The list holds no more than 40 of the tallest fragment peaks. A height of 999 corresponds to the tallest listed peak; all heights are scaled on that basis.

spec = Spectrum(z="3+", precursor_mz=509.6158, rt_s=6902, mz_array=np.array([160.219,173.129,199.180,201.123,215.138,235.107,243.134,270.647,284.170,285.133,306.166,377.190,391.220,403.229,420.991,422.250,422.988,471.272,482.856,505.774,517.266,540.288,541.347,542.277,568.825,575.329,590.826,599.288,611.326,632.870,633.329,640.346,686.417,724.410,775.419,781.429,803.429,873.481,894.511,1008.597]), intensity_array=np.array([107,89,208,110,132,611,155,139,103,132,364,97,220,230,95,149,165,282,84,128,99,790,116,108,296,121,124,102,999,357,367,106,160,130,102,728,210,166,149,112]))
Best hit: DFKELIGIAHRVE (99%)
PTMs: none
Calculated mass: 1525.8253 Da
Mass error: +0.2 ppm
Backbone bonds with an ion: 9 of 12
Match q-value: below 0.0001
From protein: Putative dihydroorotate dehydrogenase A (fumarate) (pyrD, O66461)
Protein positions: 294-306
Measured neutral mass: 1525.826 Da
Stretches of unproven order: E4-L5, R11-E13
Fragment ions:
EL-CO internal 215.138
a(2) 235.107
EL internal 243.134
y(4)²⁺ 270.647
y(5)²⁺ 306.166
y(7)²⁺ 391.220
y(3) 403.229
y(11)³⁺ 422.250
y(12)³⁺ 471.272
y(4) 540.288
y(10)²⁺ 568.825
y(5) 611.326
y(11)²⁺ 632.870
b(5) 633.329
y(6) 724.410
y(7) 781.429
b(7) 803.429
y(8) 894.511

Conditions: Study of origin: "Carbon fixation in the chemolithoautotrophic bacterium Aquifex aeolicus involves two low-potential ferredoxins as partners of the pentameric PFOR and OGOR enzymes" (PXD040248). The biological source of the sample is Aquifex aeolicus. Recorded for this sample: strain: VF5; material: cells; medium: SME mineral medium with H2/CO2 and thiosulfate; time: late exponential phase; extract: soluble fraction. The digestion used trypsin. The spectra come from Q Exactive, and fragmentation was by HCD.